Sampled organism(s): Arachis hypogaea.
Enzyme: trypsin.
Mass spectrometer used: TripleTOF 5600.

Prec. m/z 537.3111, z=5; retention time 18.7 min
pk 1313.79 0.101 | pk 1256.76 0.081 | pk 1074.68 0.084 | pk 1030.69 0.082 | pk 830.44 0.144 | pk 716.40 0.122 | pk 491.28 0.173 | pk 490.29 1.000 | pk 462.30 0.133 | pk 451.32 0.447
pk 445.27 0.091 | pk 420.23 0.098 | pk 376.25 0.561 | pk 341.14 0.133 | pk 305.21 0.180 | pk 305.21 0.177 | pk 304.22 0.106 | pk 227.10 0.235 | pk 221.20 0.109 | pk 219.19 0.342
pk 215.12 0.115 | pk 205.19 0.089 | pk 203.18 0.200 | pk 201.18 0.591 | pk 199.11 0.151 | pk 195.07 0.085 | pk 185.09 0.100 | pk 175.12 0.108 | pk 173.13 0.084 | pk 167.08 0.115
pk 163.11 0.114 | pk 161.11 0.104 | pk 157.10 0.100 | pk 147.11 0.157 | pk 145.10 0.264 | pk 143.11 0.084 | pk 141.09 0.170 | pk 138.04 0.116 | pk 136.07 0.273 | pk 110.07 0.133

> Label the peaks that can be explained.
  451.32 y1 +K[+304.2054]
  1030.69 y3 +FK[+304.2054]
  1256.76 y5 +PE
  1313.79 y6 +G
  376.25 b1 +[+304.2054]-A
  490.29 b2 +N
  716.40 b4 +PE
  830.44 b5 +N
  462.30 a2
  341.14 internal NPE
  305.21 whole tag

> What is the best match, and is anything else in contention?
[+304.2054]-ANPENPSIELGPEFK[+304.2054]K[+304.2054] (confident)

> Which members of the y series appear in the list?
y1, y3, y5 and y6.